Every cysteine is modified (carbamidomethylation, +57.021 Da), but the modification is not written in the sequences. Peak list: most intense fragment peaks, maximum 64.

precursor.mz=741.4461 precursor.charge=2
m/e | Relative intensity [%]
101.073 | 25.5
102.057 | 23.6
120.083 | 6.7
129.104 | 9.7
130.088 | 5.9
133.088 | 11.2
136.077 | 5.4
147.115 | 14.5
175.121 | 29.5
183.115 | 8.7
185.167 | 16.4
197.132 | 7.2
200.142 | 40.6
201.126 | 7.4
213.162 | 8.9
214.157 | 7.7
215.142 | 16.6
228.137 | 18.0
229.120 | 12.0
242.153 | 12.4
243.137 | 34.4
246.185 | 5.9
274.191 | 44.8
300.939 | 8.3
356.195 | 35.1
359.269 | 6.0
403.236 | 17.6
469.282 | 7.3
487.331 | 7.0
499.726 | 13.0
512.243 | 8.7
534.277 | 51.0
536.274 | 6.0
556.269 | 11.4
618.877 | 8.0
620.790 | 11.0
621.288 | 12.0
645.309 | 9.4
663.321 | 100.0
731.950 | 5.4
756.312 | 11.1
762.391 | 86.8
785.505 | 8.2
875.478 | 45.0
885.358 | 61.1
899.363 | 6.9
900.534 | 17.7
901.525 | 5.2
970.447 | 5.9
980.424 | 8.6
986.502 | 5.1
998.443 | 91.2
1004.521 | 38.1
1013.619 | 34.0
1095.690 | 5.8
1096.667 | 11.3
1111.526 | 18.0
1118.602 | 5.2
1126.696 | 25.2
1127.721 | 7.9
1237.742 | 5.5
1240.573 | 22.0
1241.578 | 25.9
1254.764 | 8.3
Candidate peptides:
1) NLQILDNALQLVK (good, 85%)
2) NLQILDNAIQLVK (speculative, 10%)
The sequence fits with Ile and with Leu.
Matched intensity: 23%
Measured neutral mass: 1480.878 Da
Residues whose order the peaks leave open: N1-L2, N7-L9
Peak assignments, assuming the first:
200.14	a2
356.20	b3
1013.62	y9
101.07	imm(Q)
1126.70	y10
228.14	b2
900.53	y8
147.12	y1
129.10	y1-H2O
1254.76	y11
785.51	y7
618.88	y11-H2O^2+
469.28	b4
487.33	y4
359.27	y3
130.09	y1-NH3
246.19	y2
1237.74	y11-NH3

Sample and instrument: Recorded for this sample: material: bacterial cells; medium: meat simulation medium; time: exponential growth phase. For digestion, trypsin was used. Setup: Q Exactive HF-X, HCD.